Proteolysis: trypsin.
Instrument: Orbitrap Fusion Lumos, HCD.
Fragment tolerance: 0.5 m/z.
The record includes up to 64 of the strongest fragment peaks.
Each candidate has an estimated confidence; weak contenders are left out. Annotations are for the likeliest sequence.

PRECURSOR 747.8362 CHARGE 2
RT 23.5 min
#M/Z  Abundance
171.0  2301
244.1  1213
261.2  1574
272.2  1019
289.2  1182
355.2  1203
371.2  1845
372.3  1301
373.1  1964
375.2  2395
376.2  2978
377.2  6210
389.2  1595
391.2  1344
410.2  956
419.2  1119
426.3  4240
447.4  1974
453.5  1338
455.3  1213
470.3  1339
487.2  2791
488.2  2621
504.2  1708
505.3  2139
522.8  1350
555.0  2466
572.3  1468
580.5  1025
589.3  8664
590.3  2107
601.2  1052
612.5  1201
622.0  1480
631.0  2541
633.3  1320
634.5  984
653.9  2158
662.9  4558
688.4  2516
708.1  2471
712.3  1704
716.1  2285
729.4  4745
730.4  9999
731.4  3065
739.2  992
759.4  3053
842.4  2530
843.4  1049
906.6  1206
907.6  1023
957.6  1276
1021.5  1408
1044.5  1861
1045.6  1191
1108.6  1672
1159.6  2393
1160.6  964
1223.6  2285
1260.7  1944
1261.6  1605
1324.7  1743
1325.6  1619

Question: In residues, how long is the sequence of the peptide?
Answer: It contains 13 residues.

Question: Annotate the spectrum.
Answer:
289.2,y(2)
426.3,y(3)
688.4,y(5)
759.4,y(6)
1021.5,y(8)
1108.6,y(9)
555.0,y(9)++
1223.6,y(10)
612.5,y(10)++
1324.7,y(11)
662.9,y(11)++
712.3,y(12)++
171.0,b(2)
272.2,b(3)
572.3,y(4)-NH3
244.1,a(3)
589.3,y(4) or b(6)
1325.6,y(11) isotope

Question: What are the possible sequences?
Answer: AVTDSDM[Oxidation]AVYHNR (0.99)

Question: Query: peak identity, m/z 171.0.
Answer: It is b(2) at m/z 171.0: the first 2 residues (AV), charge 1+.

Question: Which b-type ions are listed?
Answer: b2 and b3.